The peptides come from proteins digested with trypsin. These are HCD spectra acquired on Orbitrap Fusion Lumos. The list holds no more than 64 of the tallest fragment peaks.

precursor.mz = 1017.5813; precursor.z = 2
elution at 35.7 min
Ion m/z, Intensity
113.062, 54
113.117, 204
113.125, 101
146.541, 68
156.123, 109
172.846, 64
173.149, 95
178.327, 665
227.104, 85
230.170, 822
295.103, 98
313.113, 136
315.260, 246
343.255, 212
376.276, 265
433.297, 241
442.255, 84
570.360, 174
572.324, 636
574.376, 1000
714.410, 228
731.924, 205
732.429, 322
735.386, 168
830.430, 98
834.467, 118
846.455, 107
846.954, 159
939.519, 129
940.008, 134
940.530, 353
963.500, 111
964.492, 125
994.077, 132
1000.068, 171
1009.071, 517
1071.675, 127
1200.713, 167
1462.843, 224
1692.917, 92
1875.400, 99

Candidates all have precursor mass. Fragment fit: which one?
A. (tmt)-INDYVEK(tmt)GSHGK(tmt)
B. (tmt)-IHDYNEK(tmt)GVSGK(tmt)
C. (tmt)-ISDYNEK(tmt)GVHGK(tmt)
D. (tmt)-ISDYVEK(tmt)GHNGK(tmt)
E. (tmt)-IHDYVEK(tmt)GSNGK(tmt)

Select A ((tmt)-INDYVEK(tmt)GSHGK(tmt)). Matches among the b and y ions: 14 for A, 4 for B, 5 for C, 4 for D and 4 for E.

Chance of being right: 99%
Labelled peaks:
  230.170 whole tag
  315.260 a1
  343.255 b1
  376.276 y1
  433.297 y2
  570.360 y3
  572.324 b3
  714.410 y5
  731.924 y9^2
  732.429 y9^2 isotope
  735.386 b4
  834.467 b5
  846.455 y11^2
  846.954 y11^2 isotope
  963.500 b6
  1009.071 prec-NH3^2
  1071.675 y6
  1200.713 y7
  1462.843 y9